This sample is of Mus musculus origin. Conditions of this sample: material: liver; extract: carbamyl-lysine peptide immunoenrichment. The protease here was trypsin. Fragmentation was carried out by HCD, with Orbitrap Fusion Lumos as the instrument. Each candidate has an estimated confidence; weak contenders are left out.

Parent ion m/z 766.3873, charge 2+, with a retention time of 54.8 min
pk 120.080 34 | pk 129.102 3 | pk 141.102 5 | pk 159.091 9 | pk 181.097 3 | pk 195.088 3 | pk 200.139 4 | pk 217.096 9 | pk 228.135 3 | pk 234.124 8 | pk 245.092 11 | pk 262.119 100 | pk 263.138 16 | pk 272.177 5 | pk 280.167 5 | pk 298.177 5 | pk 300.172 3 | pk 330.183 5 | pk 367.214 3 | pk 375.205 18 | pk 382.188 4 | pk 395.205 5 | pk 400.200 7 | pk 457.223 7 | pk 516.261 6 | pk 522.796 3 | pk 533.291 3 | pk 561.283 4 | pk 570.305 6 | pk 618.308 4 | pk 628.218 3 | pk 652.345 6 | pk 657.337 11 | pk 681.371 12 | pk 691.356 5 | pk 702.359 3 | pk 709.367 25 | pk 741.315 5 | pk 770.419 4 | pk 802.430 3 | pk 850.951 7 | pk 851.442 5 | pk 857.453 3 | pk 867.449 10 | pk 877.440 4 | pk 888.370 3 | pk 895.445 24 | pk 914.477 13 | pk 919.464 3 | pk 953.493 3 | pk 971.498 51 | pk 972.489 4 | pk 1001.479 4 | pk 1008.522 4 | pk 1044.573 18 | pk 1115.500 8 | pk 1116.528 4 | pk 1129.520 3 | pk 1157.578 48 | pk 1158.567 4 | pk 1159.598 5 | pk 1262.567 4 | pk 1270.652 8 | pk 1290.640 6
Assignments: 262.119: b2 | 971.498: y10 | 1157.578: y11 | 120.080: imm F | 375.205: b3 | 263.138: y2 | 914.477: y9 | 245.092: b2-NH3 | 657.337: y6 | 159.091: imm W | 234.124: a2 | 1270.652: y12 | 457.223: y4 | 400.200: y3 | 570.305: y5 | 395.205: internal SLGH | 272.177: internal IW-CO | 561.283: b4 | 382.188: y3-H2O | 200.139: internal NI-CO | 770.419: y7 | 618.308: b5 | 300.172: internal IW | 857.453: y8 | 195.088: internal GH | 228.135: internal NI | 953.493: y10-H2O | 533.291: a4
Call: FNIWGGSLSLGHPF, 99%
Modified residues: none
Elemental formula: C74H102N18O18
Intensity explained: 63%
Protein: Trifunctional enzyme subunit beta, mitochondrial (Hadhb, Q99JY0)
Residues: 418-431
Taxon: Mus musculus
Neutral mass: 1530.760 Da
Order not fixed by the main ion series: F1-N2, P13-F14